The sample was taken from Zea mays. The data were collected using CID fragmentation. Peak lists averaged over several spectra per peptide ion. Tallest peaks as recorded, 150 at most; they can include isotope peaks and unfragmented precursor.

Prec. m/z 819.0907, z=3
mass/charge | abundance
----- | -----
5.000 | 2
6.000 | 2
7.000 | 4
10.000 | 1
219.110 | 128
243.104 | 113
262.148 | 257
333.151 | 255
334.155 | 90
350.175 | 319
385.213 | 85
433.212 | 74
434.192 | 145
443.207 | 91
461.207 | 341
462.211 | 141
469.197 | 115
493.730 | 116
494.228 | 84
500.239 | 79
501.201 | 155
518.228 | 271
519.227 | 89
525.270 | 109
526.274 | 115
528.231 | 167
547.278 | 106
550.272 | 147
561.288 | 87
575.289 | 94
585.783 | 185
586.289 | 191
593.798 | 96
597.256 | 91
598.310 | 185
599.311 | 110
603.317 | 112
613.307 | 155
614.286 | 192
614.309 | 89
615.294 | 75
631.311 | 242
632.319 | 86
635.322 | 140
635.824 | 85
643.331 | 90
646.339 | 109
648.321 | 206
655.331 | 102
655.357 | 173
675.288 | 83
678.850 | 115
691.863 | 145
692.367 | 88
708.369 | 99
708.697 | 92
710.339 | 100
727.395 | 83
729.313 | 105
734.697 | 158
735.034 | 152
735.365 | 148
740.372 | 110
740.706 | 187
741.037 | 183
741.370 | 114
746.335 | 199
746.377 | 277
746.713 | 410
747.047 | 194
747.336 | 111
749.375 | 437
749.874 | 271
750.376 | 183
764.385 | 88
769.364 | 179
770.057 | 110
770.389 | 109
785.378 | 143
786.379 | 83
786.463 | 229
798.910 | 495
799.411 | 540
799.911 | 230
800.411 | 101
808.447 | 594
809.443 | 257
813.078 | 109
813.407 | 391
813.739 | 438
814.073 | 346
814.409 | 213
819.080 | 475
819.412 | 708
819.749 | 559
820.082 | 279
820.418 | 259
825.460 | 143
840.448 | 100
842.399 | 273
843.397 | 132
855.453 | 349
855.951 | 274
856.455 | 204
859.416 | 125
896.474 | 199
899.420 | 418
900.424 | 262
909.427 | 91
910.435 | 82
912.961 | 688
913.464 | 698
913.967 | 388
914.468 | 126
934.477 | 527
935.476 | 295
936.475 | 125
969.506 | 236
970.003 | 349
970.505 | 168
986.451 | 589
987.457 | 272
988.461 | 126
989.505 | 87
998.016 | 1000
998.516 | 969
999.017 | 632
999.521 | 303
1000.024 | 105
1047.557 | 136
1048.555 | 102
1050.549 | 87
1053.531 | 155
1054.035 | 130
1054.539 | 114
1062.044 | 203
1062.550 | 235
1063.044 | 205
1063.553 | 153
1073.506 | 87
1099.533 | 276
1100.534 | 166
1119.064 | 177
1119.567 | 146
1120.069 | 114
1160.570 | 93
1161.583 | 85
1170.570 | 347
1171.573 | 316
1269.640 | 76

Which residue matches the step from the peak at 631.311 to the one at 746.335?
The gap amounts to 115.024; the matching residue is aspartate (D) at residue mass 115.027.

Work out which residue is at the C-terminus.
Arginine (R).

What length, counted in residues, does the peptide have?
Number of residues: 24.

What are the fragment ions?
219.110 b2, 243.104 internal-NQ, 262.148 y2, 333.151 b3, 334.155 b3 13C, 433.212 a4, 434.192 y4, 443.207 internal-DIVD, 461.207 b4, 462.211 b4 13C, 493.730 y10 2+, 494.228 y10 2+ 13C, 501.201 b5-NH3, 518.228 b5, 519.227 b5 13C, 547.278 y5, 550.272 y11 2+, 585.783 y12 2+, 586.289 y12 2+ 13C, 603.317 a6, 613.307 b6-H2O, 614.286 b6-NH3, 614.309 b6-H2O 13C, 615.294 b6-NH3 13C, 631.311 b6, 632.319 b6 13C, 635.322 y13 2+, 635.824 y13 2+ 13C, 648.321 y6, 691.863 y14 2+, 692.367 y14 2+ 13C, 708.369 y21 3+, 708.697 y21 3+ 13C, 729.313 b7-NH3, 740.372 y15-H2O 2+, 746.335 b7, 746.377 y22 3+, 746.713 y22 3+ 13C, 747.047 y22 3+ 13C2, 749.375 y15 2+, 749.874 y15 2+ 13C, 750.376 y15 2+ 13C2, 770.057 y23 3+, 770.389 y23 3+ 13C, 785.378 y7, 786.379 y7 13C, 798.910 y16 2+, 799.411 y16 2+ 13C, 799.911 y16 2+ 13C2, 800.411 y16 2+ 13C3, 813.078 precursor-H2O 3+, 813.407 precursor-NH3 3+, 813.739 precursor-NH3 3+ 13C, 814.073 precursor-NH3 3+ 13C2, 814.409 precursor-NH3 3+ 13C3, 819.080 precursor 3+, 819.412 precursor 3+ 13C, 819.749 precursor 3+ 13C2, 820.082 precursor 3+ 13C3, 842.399 y8, 843.397 y8 13C, 855.453 y17 2+, 855.951 y17 2+ 13C, 856.455 y17 2+ 13C2, 859.416 b8, 899.420 y9, 900.424 y9 13C, 912.961 y18 2+, 913.464 y18 2+ 13C, 913.967 y18 2+ 13C2, 914.468 y18 2+ 13C3, 969.506 y19 2+, 970.003 y19 2+ 13C, 970.505 y19 2+ 13C2, 986.451 y10, 987.457 y10 13C, 988.461 y10 13C2, 989.505 y20-NH3 2+, 998.016 y20 2+, 998.516 y20 2+ 13C, 999.017 y20 2+ 13C2, 999.521 y20 2+ 13C3, 1053.531 y21-NH3 2+, 1054.035 y21-NH3 2+ 13C, 1054.539 y21-NH3 2+ 13C2, 1062.044 y21 2+, 1062.550 y21 2+ 13C, 1063.044 y21 2+ 13C2, 1063.553 y21 2+ 13C3, 1073.506 b10, 1099.533 y11, 1100.534 y11 13C, 1119.064 y22 2+, 1119.567 y22 2+ 13C, 1120.069 y22 2+ 13C2, 1170.570 y12, 1171.573 y12 13C, 1269.640 y13

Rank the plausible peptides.
FANQGLDIVDLVALSGGHTIGDSR
Probability: 99%